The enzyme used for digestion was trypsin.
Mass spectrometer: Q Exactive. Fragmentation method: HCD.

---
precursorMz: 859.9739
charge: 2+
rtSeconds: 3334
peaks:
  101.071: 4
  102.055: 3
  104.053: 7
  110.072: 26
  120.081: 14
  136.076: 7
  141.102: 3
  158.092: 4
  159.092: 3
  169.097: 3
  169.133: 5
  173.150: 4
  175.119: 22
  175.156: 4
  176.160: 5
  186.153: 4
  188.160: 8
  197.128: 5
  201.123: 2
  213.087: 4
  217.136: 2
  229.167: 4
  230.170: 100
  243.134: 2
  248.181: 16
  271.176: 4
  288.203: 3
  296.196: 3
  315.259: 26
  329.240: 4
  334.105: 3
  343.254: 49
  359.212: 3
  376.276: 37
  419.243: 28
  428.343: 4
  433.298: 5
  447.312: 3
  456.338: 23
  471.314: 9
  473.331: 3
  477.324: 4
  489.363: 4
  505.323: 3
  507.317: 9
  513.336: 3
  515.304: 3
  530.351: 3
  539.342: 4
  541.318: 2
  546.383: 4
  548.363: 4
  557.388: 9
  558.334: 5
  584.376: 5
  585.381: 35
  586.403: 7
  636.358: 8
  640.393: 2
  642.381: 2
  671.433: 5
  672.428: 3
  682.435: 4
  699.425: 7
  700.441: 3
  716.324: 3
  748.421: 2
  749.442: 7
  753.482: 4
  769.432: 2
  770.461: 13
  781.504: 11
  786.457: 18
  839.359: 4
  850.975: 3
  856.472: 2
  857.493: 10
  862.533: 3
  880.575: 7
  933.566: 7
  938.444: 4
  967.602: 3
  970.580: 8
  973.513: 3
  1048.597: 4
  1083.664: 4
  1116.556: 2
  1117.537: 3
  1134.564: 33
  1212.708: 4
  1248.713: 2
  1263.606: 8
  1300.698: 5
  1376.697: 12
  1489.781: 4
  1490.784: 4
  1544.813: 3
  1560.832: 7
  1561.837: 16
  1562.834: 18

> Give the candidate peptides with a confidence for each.
1. [TMT6plex]-LLEPVVSMSDMLR (prob. 99%)

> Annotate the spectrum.
E immonium at 102.055, M immonium at 104.053, y1-NH3 at 158.092, y1 at 175.119, whole tag at 230.170, y2-NH3 at 271.176, y2 at 288.203, int(PVV) at 296.196, a1 at 315.259, int(MSD) at 334.105, b1 at 343.254, y3 at 419.243, a2 at 428.343, b2 at 456.338, a3 at 557.388, b3 at 585.381, b4 at 682.435, b5 at 781.504, precursor-H2O^2 at 850.975, b6 at 880.575, y8 at 938.444, b7 at 967.602, y10-H2O at 1116.556, y10-NH3 at 1117.537, y10 at 1134.564, y11 at 1263.606, b10 at 1300.698, y12 at 1376.697, b12 at 1544.813

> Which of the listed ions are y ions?
y1, y2, y3, y8, y10, y11 and y12.

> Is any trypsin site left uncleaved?
Zero.

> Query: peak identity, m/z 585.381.
The annotation at m/z 585.381 is b3, which stands for the first 3 residues (LLE), charge 1+.

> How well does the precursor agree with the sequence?
That is an error of +1.3 ppm, since the calculated m/z is 859.9728.